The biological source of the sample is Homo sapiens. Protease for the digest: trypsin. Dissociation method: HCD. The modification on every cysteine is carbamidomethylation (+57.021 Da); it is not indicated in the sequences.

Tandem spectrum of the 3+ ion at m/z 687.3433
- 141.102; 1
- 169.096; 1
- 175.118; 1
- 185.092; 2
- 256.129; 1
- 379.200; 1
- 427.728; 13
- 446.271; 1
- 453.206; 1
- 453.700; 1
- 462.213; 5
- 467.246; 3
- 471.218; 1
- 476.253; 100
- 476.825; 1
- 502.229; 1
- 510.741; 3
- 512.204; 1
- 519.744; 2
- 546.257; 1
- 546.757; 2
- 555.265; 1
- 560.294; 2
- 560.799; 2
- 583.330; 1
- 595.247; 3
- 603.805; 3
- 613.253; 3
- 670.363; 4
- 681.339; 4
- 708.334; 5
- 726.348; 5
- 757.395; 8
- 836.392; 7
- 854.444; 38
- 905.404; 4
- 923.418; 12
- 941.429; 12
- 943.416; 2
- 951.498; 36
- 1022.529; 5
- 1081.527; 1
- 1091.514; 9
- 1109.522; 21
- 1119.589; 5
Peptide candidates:
* ETGSHTLQSPAPPSSHSLAR (99%)
Mods: none | Formula: C86H138N28O31 | Error: -0.1 ppm | Backbone bonds with an ion: 13 of 19 | Observed mass: 2059.008 Da | Residues the ladder does not order: E1-H5, S17-A19
What each peak is:
175.118	y1
446.271	y4
583.330	y5
670.363	y6
757.395	y7
379.200	y7++
854.444	y8
427.728	y8++
951.498	y9
476.253	y9++
1022.529	y10
1119.589	y11
560.294	y11++
603.805	y12++
512.204	b5
613.253	b6
726.348	b7
941.429	b9
471.218	b9++
519.744	b10++
1109.522	b11
555.265	b11++
467.246	y9-H2O++
595.247	b6-H2O
708.334	b7-H2O
836.392	b8-H2O
923.418	b9-H2O
462.213	b9-H2O++
510.741	b10-H2O++
1091.514	b11-H2O
546.257	b11-H2O++
546.757	b11-NH3++
1081.527	a11
681.339	p-H2O+++
141.102	PA-CO internal
169.096	PA internal
185.092	SP internal
256.129	SPA internal
560.799	y11++ isotope